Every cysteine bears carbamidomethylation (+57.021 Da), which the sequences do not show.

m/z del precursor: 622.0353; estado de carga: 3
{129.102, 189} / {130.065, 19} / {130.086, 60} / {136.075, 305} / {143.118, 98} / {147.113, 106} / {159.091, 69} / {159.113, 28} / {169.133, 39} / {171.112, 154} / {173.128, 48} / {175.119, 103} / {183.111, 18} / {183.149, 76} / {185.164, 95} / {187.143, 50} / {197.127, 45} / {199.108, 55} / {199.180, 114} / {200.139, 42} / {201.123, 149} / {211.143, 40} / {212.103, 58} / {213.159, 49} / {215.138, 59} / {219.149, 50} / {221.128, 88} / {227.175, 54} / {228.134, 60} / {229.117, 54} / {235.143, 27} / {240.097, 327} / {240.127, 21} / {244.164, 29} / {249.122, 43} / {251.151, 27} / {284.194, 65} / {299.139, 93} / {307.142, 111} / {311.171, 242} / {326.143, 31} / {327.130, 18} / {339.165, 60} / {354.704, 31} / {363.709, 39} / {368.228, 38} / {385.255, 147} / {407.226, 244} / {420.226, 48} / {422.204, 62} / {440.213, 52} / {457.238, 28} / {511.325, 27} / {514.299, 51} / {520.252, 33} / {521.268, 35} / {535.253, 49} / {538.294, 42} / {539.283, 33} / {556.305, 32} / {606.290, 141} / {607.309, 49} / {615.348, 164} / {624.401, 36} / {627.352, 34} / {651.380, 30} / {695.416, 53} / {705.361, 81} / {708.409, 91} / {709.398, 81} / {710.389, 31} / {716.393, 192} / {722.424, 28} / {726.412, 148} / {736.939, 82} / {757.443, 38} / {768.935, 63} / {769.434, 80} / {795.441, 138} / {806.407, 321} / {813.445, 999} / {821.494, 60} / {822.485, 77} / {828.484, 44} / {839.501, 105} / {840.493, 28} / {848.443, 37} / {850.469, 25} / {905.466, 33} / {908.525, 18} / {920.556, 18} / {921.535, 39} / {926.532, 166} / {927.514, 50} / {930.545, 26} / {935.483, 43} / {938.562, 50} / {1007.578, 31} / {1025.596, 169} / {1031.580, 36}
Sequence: VAIVQNTIVLPTTEPIR [0.99]
Theoretical neutral mass: 1863.0829 Da
Error: +0.6 ppm
Backbone bonds with an ion: 12 of 16
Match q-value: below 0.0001
Protein: Beta-ureidopropionase (100114526, A0A7M7G229)
Protein positions: 79-95
Taxon: Nasonia vitripennis
Precursor neutral mass: 1863.084 Da
Residues the ladder does not order: V1-A2, V4-Q5, N6-T7, P15-I16
Ions assigned: a2 at 143.12, b2 at 171.11, y1 at 175.12, internal LP-CO at 183.15, internal IV-CO at 185.16, internal TI-CO at 187.14, internal TI-H2O at 197.13, internal PT at 199.11, internal VQ-CO at 200.14, internal LP at 211.14, internal IV at 213.16, internal TI at 215.14, internal VQ at 228.13, b3 at 284.19, y3-NH3 at 368.23, y3 at 385.26, y7^2 at 407.23, internal QNTI at 457.24, b5 at 511.33, y4 at 514.30, y5 at 615.35, b7-H2O at 708.41, y6 at 716.39, b7 at 726.41, y7-H2O at 795.44, y7 at 813.45, b8-H2O at 821.49, b8 at 839.50, y8-H2O at 908.53, b9-H2O at 920.56, b9-NH3 at 921.54, y8 at 926.53, b9 at 938.56, y9-H2O at 1007.58, y9 at 1025.60

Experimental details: Sample species: Nasonia vitripennis. The digest was prepared with trypsin. These spectra were measured on Q Exactive HF.